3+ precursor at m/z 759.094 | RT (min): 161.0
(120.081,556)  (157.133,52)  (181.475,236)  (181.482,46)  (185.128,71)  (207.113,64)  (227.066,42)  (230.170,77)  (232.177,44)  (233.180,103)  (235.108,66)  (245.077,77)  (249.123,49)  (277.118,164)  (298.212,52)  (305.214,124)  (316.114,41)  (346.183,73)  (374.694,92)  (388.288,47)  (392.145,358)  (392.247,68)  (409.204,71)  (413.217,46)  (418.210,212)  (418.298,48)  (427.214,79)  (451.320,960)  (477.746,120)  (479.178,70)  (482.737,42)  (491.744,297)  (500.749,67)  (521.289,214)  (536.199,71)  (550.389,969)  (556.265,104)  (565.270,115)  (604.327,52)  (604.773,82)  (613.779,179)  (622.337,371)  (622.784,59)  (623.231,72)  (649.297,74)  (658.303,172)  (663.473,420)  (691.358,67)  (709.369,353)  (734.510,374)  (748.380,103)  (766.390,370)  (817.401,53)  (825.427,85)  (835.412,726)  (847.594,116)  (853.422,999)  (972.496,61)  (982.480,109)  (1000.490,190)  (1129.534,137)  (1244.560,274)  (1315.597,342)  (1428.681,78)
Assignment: (+304.21)-SETSGSFEDALLAIVK(+304.21)
Match confidence: 99%
Molecular formula: C89[13C]14H169N19[15N]4O33
Share of listed intensity explained: 77%
Cleavages seen: 15 of 15
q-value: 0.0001
Fragment matches: 120.08 immonium F; 157.13 AL-CO internal; 185.13 AL internal; 207.11 SF-CO internal; 227.07 ED-H2O internal; 235.11 SF internal; 245.08 ED internal; 249.12 FE-CO internal; 277.12 FE internal; 298.21 ALL internal; 305.21 cleaved tag; 316.11 EDA internal; 392.15 FED internal; 392.25 b1; 451.32 y1; 479.18 SFED internal; 521.29 b2; 550.39 y2; 604.33 b3-H2O; 622.34 b3; 663.47 y3; 691.36 b4-H2O; 709.37 b4; 734.51 y4; 748.38 b5-H2O; 766.39 b5; 825.43 a6; 835.41 b6-H2O; 847.59 y5; 853.42 b6; 972.50 a7; 982.48 b7-H2O; 1000.49 b7; 1129.53 b8; 1244.56 b9; 1315.60 b10; 1428.68 b11

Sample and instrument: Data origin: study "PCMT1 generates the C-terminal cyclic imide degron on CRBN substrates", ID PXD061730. The study's record names Homo sapiens and Mus musculus. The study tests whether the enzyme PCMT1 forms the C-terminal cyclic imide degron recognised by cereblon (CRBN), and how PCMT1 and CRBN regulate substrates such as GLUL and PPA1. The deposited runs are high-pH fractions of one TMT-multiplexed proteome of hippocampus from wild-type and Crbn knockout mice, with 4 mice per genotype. Urea lysis, reduction and alkylation, methanol-chloroform precipitation, Lys-C/trypsin digestion, TMTpro 16-plex labelling, high-pH reverse-phase fractionation into 20 pooled fractions, LC-MS/MS on an Orbitrap Eclipse. Sample details: run type: fraction series; material: hippocampus; tmt channels: wild type and Crbn knockout mice (4 each); fraction: 14. Proteins were digested with trypsin. Instrument: Orbitrap Eclipse (fragmentation by HCD).